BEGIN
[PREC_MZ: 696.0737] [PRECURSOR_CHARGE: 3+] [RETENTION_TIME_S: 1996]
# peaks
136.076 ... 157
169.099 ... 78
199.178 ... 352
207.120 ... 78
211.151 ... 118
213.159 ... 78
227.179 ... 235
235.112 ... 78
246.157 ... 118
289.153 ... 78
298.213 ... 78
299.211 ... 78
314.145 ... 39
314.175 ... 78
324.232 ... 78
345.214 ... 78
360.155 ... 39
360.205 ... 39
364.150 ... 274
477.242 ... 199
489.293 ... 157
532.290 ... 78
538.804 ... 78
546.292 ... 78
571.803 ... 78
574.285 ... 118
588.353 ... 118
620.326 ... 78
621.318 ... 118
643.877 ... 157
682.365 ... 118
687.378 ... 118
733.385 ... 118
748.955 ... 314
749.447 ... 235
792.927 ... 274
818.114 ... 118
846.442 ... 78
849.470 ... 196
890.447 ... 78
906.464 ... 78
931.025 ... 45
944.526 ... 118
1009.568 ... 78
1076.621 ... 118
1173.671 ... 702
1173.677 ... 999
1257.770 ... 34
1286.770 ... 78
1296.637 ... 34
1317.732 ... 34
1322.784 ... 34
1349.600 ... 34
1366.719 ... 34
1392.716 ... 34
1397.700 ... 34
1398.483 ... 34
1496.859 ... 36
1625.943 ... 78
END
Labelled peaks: 682.365 -> y5, 1076.621 -> y9, 538.804 -> y9^2, 1173.671 -> y10 +P, 1286.770 -> y11 +I, 643.877 -> y11^2, 748.955 -> y13^2 +PL, 1625.943 -> y14 +E, 227.179 -> b2 +IL, 298.213 -> b3 +A, 687.378 -> b6 +YEP, 199.178 -> a2, 324.232 -> int(PLI), 364.150 -> int(AYE), 136.076 -> immonium Y
Ranked matches:
  ILAYEPLIPPALLQHEIR: 99%
Modified residues: none; Elemental formula: C99H160N24O25; Precursor error: +0.3 ppm; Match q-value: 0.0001

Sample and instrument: Sample conditions: organism: Schwanniomyces etchellsii; strain: CECT 11406; material: yeast cells. The peptides result from digestion with trypsin. Acquisition was done on TripleTOF 6600+.